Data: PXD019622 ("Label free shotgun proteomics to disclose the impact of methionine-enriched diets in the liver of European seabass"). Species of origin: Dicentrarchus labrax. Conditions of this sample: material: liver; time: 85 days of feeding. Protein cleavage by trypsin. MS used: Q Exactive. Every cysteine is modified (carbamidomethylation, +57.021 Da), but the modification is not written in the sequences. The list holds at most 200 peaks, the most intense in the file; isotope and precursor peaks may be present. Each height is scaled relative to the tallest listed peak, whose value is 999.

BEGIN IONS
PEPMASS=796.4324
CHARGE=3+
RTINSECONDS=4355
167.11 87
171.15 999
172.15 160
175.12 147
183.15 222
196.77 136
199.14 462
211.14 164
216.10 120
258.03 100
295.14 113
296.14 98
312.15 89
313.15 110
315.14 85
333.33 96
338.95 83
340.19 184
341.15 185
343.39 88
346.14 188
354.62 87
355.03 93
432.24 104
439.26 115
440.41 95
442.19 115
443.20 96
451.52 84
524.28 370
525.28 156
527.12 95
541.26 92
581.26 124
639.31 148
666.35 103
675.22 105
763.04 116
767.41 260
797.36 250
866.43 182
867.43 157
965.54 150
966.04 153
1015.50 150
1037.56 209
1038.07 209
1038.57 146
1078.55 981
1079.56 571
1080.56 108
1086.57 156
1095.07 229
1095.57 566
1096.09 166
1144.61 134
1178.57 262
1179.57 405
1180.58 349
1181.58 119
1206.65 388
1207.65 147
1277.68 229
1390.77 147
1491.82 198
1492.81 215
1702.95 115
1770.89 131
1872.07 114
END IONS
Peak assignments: a2 (171.15); a2 iso1 (172.15); y1 (175.12); int PI-CO (183.15); b2 (199.14); int PI (211.14); int PVD (312.15); int PIE (340.19); int PIEV (439.26); y4 (524.28); y4 iso1 (525.28); y5 (639.31); y6 (767.41); y17²⁺ (965.54); y17²⁺ iso1 (966.04); y19²⁺ (1037.56); y19²⁺ iso1 (1038.07); y19²⁺ iso2 (1038.57); y9 (1078.55); y9 iso1 (1079.56); y9 iso2 (1080.56); y20²⁺ (1095.07); y20²⁺ iso1 (1095.57); y21²⁺ (1144.61); y10 (1206.65); y10 iso1 (1207.65); y11 (1277.68); y12 (1390.77); y13 (1491.82)
Hits: {"VVDGSPIEVTLAKPVDKDSYVR": 0.99}
Intensity explained: 59%
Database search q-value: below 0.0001
Source protein: APOBEC1 complementation factor (a1cf, A0A8C4F0L1)